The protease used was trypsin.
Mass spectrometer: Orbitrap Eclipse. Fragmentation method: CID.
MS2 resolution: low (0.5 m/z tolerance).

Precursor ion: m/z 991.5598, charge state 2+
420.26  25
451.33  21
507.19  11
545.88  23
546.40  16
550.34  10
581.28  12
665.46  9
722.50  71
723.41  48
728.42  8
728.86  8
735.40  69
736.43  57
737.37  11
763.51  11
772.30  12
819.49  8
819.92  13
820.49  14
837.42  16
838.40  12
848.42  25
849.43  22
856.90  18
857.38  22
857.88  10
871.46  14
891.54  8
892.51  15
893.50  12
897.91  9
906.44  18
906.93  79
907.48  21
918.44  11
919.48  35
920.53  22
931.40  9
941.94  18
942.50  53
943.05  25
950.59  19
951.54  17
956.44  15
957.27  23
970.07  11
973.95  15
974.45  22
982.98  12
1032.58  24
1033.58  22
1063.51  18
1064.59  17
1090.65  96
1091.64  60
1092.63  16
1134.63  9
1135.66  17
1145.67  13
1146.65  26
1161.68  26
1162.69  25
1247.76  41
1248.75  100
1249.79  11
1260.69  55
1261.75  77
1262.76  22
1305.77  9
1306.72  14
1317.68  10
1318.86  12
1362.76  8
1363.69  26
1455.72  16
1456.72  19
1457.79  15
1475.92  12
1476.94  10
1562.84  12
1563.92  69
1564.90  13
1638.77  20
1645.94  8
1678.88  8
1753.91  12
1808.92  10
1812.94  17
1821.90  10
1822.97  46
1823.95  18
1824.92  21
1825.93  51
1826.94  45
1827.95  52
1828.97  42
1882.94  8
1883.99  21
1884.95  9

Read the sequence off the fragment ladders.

The precursor appears at m/z 991.5598 with charge 2+; its neutral mass is 1981.105 Da.

y ions read from the C-terminal end; the starting point is water plus a proton (19.018):
y? 451.33: +432.31 = a gap consistent with K(+304.21)
y? 722.50: +271.17 = possibly D + R
y? 837.42: +114.92 = D
y? 950.59: +113.17 = L/I
y? 1063.51: +112.92 = L/I
y? 1134.63: +71.12 = A
y? 1247.76: +113.13 = L/I
y? 1362.76: +115.00 = D
y? 1475.92: +113.16 = L/I
y? 1562.84: +86.92 = S
What remains between the final y ion and the whole peptide (MH+)? 419.27 = D with the terminal +304.21

b ladder from the N-terminus, baseline proton = 1.007:
b1 420.26: +419.25 = D with the terminal +304.21
b2 507.19: +86.93 = S
b4 735.40: +228.21 = possibly D + L/I, or E + V, or M + P, or N + N
b5 848.42: +113.02 = L/I
b6 919.48: +71.06 = A
b7 1032.58: +113.10 = L/I
b8 1145.67: +113.09 = L/I
b9 1260.69: +115.02 = D

What the steps support is (tmtpro)-DSLDLALLD[271.17][432.31]; they leave the rest open. Leu and Ile weigh the same, so both are written L.

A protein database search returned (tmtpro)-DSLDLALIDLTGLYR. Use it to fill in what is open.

- LTG: calculated 271.153, observed 271.17
- LYR: calculated 432.249, observed 432.31
Calculated mass 1981.106 Da; observed 1981.105 Da.

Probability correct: 0.99
Ion assignments: y3 at 451.33, y6 at 722.50, y7 at 837.42, y8 at 950.59, y9 at 1063.51, y10 at 1134.63, y11 at 1247.76, y12 at 1362.76, y13 at 1475.92, y14 at 1562.84, b1 at 420.26, b2 at 507.19, b4 at 735.40, b5 at 848.42, b6 at 919.48, b7 at 1032.58, b8 at 1145.67, b9 at 1260.69, y7-H2O at 819.49, a5 at 820.49, a6 at 891.54, b6 isotope at 920.53, y13 isotope at 1476.94